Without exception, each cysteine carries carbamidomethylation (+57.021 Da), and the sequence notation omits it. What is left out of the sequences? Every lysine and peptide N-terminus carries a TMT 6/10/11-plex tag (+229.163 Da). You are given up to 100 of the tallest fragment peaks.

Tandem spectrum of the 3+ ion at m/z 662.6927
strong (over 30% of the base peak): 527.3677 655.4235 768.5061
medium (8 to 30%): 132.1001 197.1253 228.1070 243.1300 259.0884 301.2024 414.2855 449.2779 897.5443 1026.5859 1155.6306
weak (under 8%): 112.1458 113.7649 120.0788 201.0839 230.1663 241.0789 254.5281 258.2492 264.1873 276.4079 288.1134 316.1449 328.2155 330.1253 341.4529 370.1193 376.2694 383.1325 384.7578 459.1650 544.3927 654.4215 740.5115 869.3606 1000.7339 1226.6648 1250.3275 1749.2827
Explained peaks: 132.1001 -> y1; 301.2024 -> b1; 414.2855 -> b2; 527.3677 -> b3; 655.4235 -> b4; 768.5061 -> b5; 897.5443 -> b6; 1026.5859 -> b7; 1155.6306 -> b8; 1226.6648 -> b9; 243.1300 -> y2-H2O; 740.5115 -> a5; 201.0839 -> int EA; 241.0789 -> int EE-H2O; 259.0884 -> int EE; 288.1134 -> int TDA; 316.1449 -> int VTD; 330.1253 -> int EEA; 459.1650 -> int EEEA; 230.1663 -> whole tag
Shortlist:
#1 ALLQIEEEALVTDAEL 0.99
Mods: only the fixed ones; Elemental formula: C85[13C]4H149N18[15N]O31; Calculated mass: 1985.0771 Da; Intensity explained: 72%; Cleavages seen: 10 of 15; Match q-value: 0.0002; Taxon: Mus musculus; Precursor neutral mass: 1985.056 Da

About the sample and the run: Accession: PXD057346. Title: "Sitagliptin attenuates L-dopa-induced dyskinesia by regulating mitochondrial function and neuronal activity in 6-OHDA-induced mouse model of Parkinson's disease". Organism(s): Mus musculus. Conditions of this sample: run type: fraction series; material: striatum; mixed conditions: vehicle + L-dopa and sitagliptin + L-dopa; fraction: fraction 05. Digestion: trypsin. Fragment spectra were generated by HCD and measured on Orbitrap Exploris 240.